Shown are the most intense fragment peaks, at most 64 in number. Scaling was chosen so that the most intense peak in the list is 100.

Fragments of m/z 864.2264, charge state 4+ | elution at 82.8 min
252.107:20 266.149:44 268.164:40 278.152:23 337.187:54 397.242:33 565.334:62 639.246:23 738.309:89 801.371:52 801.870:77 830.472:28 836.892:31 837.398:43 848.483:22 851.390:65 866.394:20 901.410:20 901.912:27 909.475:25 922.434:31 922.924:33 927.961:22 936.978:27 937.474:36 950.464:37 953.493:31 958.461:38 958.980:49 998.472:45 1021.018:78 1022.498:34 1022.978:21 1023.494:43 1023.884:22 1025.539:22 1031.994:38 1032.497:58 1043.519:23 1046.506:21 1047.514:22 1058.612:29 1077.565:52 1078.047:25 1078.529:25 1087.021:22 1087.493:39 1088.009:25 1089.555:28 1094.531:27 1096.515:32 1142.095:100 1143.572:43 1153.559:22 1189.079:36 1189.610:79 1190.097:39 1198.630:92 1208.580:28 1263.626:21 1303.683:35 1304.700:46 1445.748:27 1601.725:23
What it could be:
1. LEQLDHRKPSPAQAAETPALELPLPSVPAPAPL [0.90]
Mods: none; Elemental formula: C156H253N41O47; Theoretical neutral mass: 3452.8668 Da; Matched intensity: 36%; Bonds covered: 8 of 32; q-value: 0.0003; Source protein: Negative elongation factor B (NELFB, Q8WX92); Residues: 548-580; Species: Homo sapiens; Order not fixed by the main ion series: L1-T17, P18-A19, P23-L24, P25-V27, P28-A29, P30-L33
Assignments:
mz,ion
397.242,y4
565.334,y6
848.483,y9
1058.612,y11
936.978,b17²⁺
1021.018,b19²⁺
1077.565,b20²⁺
1142.095,b21²⁺
1198.630,b22²⁺
1303.683,b24²⁺
830.472,y9-H2O
927.961,b17-H2O²⁺
1189.610,b22-H2O²⁺
1190.097,b22-NH3²⁺
266.149,PAP internal
268.164,VPA internal
337.187,PAPA internal
937.474,b17²⁺ isotope

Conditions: Source species: Homo sapiens. Digestion enzyme: trypsin. Run on Q Exactive HF-X, fragmented with HCD.